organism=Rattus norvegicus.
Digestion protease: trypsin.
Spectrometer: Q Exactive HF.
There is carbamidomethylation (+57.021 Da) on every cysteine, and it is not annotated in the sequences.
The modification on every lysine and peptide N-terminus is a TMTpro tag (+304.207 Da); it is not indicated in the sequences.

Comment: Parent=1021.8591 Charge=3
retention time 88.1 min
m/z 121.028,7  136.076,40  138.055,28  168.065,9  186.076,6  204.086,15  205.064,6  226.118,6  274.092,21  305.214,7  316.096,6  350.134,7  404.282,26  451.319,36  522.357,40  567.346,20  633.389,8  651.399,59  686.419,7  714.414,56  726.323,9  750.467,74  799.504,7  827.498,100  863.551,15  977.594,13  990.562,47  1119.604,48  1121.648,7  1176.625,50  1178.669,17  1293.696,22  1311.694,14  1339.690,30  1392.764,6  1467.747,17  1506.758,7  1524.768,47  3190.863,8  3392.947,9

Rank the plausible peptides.
VYFIYEGYQGM[Oxidation]VDGGSNIVEAK (99%)

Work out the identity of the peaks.
451.319  y1
522.357  y2
651.399  y3
750.467  y4
863.551  y5
977.594  y6
1121.648  y8
1178.669  y9
1293.696  y10
1392.764  y11
404.282  b1
567.346  b2
714.414  b3
827.498  b4
990.562  b5
1119.604  b6
1176.625  b7
1339.690  b8
1467.747  b9
1524.768  b10
633.389  y3-H2O
1506.758  b10-H2O
686.419  a3
799.504  a4
1311.694  a8
205.064  GM[Oxidation] internal
350.134  YEG internal
136.076  immonium Y
305.214  cleaved tag

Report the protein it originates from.
ATP-dependent 6-phosphofructokinase, platelet type (Pfkp, P47860), residues 57 to 78.